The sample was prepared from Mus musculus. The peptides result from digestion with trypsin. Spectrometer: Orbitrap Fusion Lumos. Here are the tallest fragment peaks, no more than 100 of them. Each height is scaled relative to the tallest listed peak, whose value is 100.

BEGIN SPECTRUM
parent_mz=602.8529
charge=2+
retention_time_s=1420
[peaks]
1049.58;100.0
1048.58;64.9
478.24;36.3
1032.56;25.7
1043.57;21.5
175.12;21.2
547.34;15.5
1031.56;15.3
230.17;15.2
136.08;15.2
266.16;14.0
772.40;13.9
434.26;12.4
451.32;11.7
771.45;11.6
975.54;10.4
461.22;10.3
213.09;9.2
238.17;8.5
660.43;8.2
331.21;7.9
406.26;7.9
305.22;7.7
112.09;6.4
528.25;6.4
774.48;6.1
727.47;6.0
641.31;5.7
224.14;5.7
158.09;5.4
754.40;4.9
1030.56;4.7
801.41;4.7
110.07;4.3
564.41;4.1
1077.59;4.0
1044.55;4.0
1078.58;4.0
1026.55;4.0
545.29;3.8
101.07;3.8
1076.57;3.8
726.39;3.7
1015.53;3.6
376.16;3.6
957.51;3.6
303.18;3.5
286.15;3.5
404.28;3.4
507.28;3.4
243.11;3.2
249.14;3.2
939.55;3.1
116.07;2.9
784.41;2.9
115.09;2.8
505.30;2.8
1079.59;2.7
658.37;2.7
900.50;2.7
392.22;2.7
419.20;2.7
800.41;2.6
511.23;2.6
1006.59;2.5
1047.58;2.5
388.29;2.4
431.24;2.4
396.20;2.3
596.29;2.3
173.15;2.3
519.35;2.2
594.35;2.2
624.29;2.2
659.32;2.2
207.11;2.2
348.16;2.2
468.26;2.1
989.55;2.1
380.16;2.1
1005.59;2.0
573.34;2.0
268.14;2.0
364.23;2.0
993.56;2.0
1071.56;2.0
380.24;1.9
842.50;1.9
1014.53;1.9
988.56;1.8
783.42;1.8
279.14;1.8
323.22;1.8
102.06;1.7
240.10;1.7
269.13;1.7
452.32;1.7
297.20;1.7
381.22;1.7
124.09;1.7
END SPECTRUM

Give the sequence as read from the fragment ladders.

From precursor m/z 602.8529 and charge 2+, the neutral mass comes to 1203.691 Da.

y ladder as read from the C-terminus, with water plus a proton (19.018) as the base:
y1 175.12: +156.10 = R
y2 303.18: +128.06 = Q
y3 431.24: +128.06 = Q
y4 545.29: +114.05 = N
y5 658.37: +113.08 = L/I
y6 771.45: +113.08 = L/I
MH+ - last y ion: 433.25 = E with the terminal +304.21

b series, reading in from the N-terminus, initial value a proton (1.007):
b1 434.26: +433.25 = E with the terminal +304.21
b2 547.34: +113.08 = L/I
b3 660.43: +113.09 = L/I
b4 774.48: +114.05 = N
From the final b ion to the full peptide (MH+, water subtracted): 412.21 = a gap, not read here

Peptide matched to the spectrum: [+304.2071]-EIINQQR, computed mass 1203.690 Da. Note that the steps do not separate L from I.

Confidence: very strong
Marked peaks:
mz,ion
101.07,imm Q
102.06,imm E
112.09,imm R-NH3
158.09,y1-NH3
175.12,y1
286.15,y2-NH3
303.18,y2
305.22,whole tag
431.24,y3
434.26,b1
519.35,a2
528.25,y4-NH3
545.29,y4
547.34,b2
594.35,precursor-NH3++
658.37,y5
660.43,b3
771.45,y6
774.48,b4